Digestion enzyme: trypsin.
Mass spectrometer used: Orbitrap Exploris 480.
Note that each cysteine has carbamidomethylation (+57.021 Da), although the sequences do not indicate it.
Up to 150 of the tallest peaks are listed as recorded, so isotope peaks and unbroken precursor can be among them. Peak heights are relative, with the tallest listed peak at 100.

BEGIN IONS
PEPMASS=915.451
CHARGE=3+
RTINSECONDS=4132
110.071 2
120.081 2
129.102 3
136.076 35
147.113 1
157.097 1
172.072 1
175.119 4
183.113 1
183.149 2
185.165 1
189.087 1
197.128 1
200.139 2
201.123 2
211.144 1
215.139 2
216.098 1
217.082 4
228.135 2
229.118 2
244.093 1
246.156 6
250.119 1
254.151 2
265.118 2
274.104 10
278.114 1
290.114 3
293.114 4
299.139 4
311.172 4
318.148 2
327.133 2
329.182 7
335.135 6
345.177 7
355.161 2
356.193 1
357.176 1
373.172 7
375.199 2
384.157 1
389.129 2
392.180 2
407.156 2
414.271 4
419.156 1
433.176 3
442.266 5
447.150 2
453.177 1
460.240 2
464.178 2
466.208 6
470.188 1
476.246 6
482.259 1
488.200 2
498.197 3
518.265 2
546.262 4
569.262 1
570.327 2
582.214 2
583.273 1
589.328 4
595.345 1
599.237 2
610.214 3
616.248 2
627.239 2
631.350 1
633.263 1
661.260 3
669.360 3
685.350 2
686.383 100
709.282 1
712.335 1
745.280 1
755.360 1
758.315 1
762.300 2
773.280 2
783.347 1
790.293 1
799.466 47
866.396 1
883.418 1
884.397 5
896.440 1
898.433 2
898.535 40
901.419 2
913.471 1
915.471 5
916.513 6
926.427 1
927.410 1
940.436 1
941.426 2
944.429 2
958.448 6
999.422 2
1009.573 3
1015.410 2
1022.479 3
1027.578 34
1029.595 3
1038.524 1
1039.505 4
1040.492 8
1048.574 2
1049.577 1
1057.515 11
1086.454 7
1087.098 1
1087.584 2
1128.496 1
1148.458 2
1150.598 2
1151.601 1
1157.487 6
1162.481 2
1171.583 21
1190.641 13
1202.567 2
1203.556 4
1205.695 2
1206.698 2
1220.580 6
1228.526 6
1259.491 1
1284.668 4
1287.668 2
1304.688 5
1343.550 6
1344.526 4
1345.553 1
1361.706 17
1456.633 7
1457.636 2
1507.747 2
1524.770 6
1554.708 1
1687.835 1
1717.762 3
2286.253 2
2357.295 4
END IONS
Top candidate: LTNIQDSEGVYYGNYEVLPLTEAR, near certain, 99%
Monoisotopic mass: 2743.3341 Da; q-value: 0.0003
Peak assignments: internal-GV-CO (129.10) | imm Y (136.08) | internal-GV (157.10) | internal-GN (172.07) | y1+ (175.12) | internal-LP-CO (183.15) | internal-SE-CO (189.09) | b2-H2O+ (197.13) | internal-NI-CO (200.14) | internal-EV-CO (201.12) | internal-LP (211.14) | b2+ (215.14) | internal-TN (216.10) | internal-SE (217.08) | internal-NI (228.14) | internal-EV (229.12) | internal-QD (244.09) | y2+ (246.16) | internal-NY-CO (250.12) | internal-YE-CO (265.12) | internal-SEG (274.10) | internal-NY (278.11) | internal-YE (293.11) | internal-YY-CO (299.14) | b3-H2O+ (311.17) | internal-YY (327.13) | b3+ (329.18) | internal-YGN (335.14) | internal-NIQ (356.19) | internal-IQD (357.18) | internal-SEGV (373.17) | y3+ (375.20) | internal-YYG (384.16) | internal-DSEG (389.13) | internal-YEV (392.18) | internal-NYE (407.16) | a4+ (414.27) | b4+ (442.27) | internal-GNYE (464.18) | y4+ (476.25) | internal-YYGN (498.20) | b5+ (570.33) | y5+ (589.33) | y6-NH3+ (669.36) | b6+ (685.35) | y6+ (686.38) | b7-NH3+ (755.36) | y7+ (799.47) | b8-H2O+ (883.42) | b8-NH3+ (884.40) | y8+ (898.54) | b8+ (901.42) | b9-H2O+ (940.44) | b9-NH3+ (941.43) | b9+ (958.45) | y9-H2O+ (1009.57) | y9+ (1027.58) | b10-H2O+ (1039.51) | b10-NH3+ (1040.49) | b10+ (1057.52) | y10+ (1190.64) | b11-H2O+ (1202.57) | b11-NH3+ (1203.56) | b11+ (1220.58) | y11-NH3+ (1287.67) | y11+ (1304.69) | y12+ (1361.71) | y13-NH3+ (1507.75) | y13+ (1524.77) | b14+ (1554.71) | y14+ (1687.84) | b15+ (1717.76)